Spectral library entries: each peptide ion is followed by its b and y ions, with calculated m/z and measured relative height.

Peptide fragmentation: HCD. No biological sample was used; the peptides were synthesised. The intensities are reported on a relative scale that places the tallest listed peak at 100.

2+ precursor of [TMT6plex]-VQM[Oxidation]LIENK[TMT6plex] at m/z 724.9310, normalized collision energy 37
329.239 (100) b1
376.276 (45) y1
457.297 (74) b2
490.319 (64) y2
604.333 (14) b3
619.361 (63) y3
717.417 (36) b4
732.445 (42) y4
830.501 (8) b5
845.529 (34) y5
959.543 (7) b6
992.565 (4) y6
1073.586 (4) b7
1120.623 (4) y7

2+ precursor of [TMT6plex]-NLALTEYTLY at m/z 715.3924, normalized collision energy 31
182.081 (9) y1
295.165 (13) y2
344.213 (5) b1
457.297 (8) b2
528.334 (22) b3
641.418 (47) b4
742.466 (41) b5
871.509 (100) b6
1034.572 (25) b7
1135.620 (31) b8

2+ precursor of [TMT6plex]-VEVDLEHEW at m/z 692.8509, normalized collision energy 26
205.097 (1) y1
329.239 (2) b1
334.140 (2) y2
458.281 (2) b2
471.199 (12) y3
526.285 (50) b7^2
557.350 (2) b3
590.806 (100) b8^2
672.377 (19) b4
713.325 (6) y5
785.461 (10) b5
914.503 (58) b6
1051.562 (12) b7
1056.463 (1) y8

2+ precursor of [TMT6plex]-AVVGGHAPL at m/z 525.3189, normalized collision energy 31
229.155 (100) y2
300.192 (11) y3
375.219 (3) y8^2
375.727 (78) b6^2
400.276 (2) b2
411.245 (82) b7^2
459.772 (4) b8^2
499.344 (2) b3
556.366 (1) b4
613.387 (11) b5
750.446 (19) b6
821.483 (54) b7

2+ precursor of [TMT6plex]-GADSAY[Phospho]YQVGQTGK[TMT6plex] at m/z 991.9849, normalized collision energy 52
287.192 (34) b1
358.229 (21) b2
376.276 (9) y1
433.297 (12) y2
473.256 (100) b3
534.345 (7) y3
560.288 (40) b4
631.325 (30) b5
719.425 (3) y5
818.493 (1) y6
874.355 (5) b6

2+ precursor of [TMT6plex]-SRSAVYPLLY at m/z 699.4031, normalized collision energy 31
182.081 (5) y1
295.165 (13) y2
365.724 (3) b5^2
447.256 (21) b6^2
473.303 (1) b2
495.782 (59) b7^2
505.302 (7) y4
541.306 (1) y9^2
552.324 (100) b8^2
608.866 (68) b9^2
631.372 (1) b4
668.365 (3) y5
730.441 (10) b5
893.504 (34) b6
990.557 (1) b7
1103.641 (30) b8
1216.725 (4) b9

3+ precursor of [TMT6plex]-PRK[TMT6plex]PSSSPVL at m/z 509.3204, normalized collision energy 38
132.102 (22) y1
231.170 (2) y2
328.223 (5) y3
420.795 (3) b3^2
512.837 (2) b5^2
556.353 (9) b6^2
599.869 (100) b7^2
600.369 (57) y9^2
648.395 (8) b8^2
697.930 (24) b9^2

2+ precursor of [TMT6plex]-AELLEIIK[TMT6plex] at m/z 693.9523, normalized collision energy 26
301.207 (41) b1
376.276 (95) y1
430.250 (72) b2
489.360 (64) y2
543.334 (68) b3
602.444 (64) y3
656.418 (66) b4
731.486 (73) y4
785.461 (100) b5
844.570 (63) y5
898.545 (73) b6
957.655 (62) y6
1011.629 (74) b7
1086.697 (33) y7

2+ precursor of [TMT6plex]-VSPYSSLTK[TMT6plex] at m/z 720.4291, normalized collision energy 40
329.239 (100) b1
376.276 (57) y1
416.271 (81) b2
477.323 (57) y2
512.797 (1) y7^2
513.323 (3) b3
590.407 (26) y3
676.387 (19) b4
677.440 (33) y4
763.419 (18) b5
764.472 (42) y5
850.451 (26) b6
927.535 (19) y6
963.535 (14) b7
1024.588 (62) y7
1064.583 (10) b8
1111.620 (47) y8